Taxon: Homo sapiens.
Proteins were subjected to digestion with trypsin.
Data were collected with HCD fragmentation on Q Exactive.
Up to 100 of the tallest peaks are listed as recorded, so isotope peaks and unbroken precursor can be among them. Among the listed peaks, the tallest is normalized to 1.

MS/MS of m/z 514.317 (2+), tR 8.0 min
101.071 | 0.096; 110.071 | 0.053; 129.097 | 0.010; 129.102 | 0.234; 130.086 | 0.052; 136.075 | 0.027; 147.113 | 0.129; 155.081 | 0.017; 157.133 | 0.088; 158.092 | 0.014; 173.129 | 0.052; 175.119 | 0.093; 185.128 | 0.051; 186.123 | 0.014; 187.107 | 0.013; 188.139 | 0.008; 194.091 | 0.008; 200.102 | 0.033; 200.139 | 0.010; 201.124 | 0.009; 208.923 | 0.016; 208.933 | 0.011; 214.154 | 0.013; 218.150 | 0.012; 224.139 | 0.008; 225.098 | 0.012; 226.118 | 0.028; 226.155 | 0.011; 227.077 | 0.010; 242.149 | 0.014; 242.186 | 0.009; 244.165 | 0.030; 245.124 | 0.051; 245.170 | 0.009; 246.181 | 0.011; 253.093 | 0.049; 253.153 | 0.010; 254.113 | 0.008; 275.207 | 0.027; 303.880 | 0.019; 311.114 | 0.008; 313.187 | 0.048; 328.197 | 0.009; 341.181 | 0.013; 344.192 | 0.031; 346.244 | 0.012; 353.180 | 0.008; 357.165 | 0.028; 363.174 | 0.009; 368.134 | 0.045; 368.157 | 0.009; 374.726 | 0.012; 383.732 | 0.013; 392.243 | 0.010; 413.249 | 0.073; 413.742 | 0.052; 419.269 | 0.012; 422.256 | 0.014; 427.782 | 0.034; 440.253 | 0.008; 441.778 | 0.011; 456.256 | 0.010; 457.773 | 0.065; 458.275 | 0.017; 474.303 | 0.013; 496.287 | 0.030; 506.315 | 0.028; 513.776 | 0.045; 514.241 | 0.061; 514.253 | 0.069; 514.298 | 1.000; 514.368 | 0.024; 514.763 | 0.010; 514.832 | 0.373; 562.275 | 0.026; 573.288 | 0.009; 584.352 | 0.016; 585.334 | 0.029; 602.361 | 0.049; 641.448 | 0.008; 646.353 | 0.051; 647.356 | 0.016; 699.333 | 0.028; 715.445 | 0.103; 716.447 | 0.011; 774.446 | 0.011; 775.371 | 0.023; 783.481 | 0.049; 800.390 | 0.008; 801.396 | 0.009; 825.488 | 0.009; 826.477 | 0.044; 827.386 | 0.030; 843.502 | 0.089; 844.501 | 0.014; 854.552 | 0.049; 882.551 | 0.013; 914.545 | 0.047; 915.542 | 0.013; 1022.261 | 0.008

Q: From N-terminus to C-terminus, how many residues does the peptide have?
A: Residues: 9.

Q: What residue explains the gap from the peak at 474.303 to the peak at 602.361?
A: Difference 128.058, in line with glutamine (Q) (residue mass 128.059).

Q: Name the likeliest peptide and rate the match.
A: LAQIQQAKK
How sure: 0.99

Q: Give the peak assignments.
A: 101.07 immonium Q; 129.10 y(1)-H2O; 130.09 y(1)-NH3; 147.11 y(1); 157.13 a(2); 185.13 b(2); 275.21 y(2); 313.19 b(3); 328.20 internal QAK; 346.24 y(3); 413.74 y(7)-NH3++; 422.26 y(7)++; 456.26 internal QQAK; 457.77 y(8)++; 458.28 y(8)++ 13C; 474.30 y(4); 585.33 y(5)-NH3; 602.36 y(5); 715.45 y(6); 716.45 y(6) 13C; 826.48 y(7)-NH3; 843.50 y(7); 844.50 y(7) 13C; 914.55 y(8); 915.54 y(8) 13C

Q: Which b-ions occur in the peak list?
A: b2 and b3.